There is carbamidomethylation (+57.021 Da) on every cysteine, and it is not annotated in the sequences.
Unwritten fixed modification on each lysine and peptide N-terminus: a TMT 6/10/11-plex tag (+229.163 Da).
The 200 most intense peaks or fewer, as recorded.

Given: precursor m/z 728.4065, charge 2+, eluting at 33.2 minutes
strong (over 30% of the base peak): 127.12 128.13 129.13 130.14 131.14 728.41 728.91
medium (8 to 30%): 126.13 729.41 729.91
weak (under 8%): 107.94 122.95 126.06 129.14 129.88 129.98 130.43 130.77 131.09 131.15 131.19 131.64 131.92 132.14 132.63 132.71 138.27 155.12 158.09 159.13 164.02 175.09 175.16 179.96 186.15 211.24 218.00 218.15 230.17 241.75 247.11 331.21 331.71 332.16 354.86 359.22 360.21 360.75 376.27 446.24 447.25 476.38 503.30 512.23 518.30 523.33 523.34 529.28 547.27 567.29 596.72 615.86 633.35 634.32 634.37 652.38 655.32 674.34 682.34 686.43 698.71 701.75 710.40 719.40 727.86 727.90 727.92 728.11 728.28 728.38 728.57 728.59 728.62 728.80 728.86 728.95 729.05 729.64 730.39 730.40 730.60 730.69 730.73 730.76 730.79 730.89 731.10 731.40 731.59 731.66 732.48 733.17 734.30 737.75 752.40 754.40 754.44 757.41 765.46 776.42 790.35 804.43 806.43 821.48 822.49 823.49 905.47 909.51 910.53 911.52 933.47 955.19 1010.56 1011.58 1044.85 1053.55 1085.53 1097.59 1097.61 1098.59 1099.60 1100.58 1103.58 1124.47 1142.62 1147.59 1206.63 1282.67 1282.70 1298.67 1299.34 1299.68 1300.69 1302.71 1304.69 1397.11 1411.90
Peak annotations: 376.27 -> y1+ +K, 523.34 -> y2+ +F, 652.38 -> y3+ +E, 765.46 -> y4+ +L, 822.49 -> y5+ +G, 909.51 -> y6+ +S, 1010.56 -> y7+ +T, 1097.61 -> y8+ +S, 359.22 -> b1+ +E, 446.24 -> b2+ +S, 634.32 -> b4+ +TS, 804.43 -> b6+ +GL, 933.47 -> b7+ +E, 634.37 -> y3-H2O+, 529.28 -> b3-H2O+, 331.21 -> a1+, 905.47 -> a7+, 719.40 -> prec-H2O++, 728.41 -> prec++, 126.13 -> reporter, 127.12 -> reporter, 128.13 -> reporter, 129.13 -> reporter, 129.14 -> reporter, 130.14 -> reporter, 131.14 -> reporter, 131.15 -> reporter, 447.25 -> b2+ 13C, 823.49 -> y5+ 13C
First choice: ESTSGLEFK
Estimated probability: 99%
PTMs: only the fixed ones | Formula: C59[13C]8H108N12[15N]2O21 | Precursor mass error: -2.6 ppm | Intensity explained: 65% | Backbone bonds with an ion: 8 of 8 | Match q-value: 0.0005 | Measured neutral mass: 1454.798 Da

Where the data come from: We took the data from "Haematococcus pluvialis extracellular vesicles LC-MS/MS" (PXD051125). Recorded for this sample: organism: Haematococcus pluvialis; material: extracellular vesicles from culture medium; treatment: high light (350 µmol/m2/s) and sodium acetate (45 mM) stress; extract: exosome protein extraction kit, tryptic peptides; method: TMT labelling, HPLC fractionation, LC-MS/MS. The protein sample was treated with trypsin for digestion.